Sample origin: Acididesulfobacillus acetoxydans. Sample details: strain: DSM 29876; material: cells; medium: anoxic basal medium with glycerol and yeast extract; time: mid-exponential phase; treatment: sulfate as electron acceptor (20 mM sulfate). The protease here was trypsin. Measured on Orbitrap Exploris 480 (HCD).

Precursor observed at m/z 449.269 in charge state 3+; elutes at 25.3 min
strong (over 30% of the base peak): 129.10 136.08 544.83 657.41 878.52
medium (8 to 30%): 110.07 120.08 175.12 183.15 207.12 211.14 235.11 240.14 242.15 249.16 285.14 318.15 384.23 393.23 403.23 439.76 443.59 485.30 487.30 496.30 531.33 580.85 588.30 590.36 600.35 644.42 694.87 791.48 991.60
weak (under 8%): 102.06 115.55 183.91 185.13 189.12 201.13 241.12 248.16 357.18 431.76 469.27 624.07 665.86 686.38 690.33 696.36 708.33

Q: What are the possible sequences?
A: {"KEPLSFLKIDR": "99%"}

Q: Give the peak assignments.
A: immonium E = 102.06, immonium F = 120.08, y1 = 175.12, b2-18 = 240.14, b2-17 = 241.12, y3 = 403.23, y7^2+ = 439.76, prec-17^3+ = 443.59, y8-18^2+ = 487.30, y8^2+ = 496.30, y4 = 531.33, y9^2+ = 544.83, y10-18^2+ = 600.35, y5 = 644.42, y6 = 791.48, y7 = 878.52, y8 = 991.60

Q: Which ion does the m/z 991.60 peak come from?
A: The peak at m/z 991.60 comes from y8, that is, the last 8 residues (LSFLKIDR), charge 1+.

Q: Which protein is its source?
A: HTH domain of SpoOJ/ParA/ParB/RepB protein (DEACI_0271, A0A8S0Y1M2), residues 49 to 59.

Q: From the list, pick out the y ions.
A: y1, y3, y4, y5, y6, y7, y8 and y9.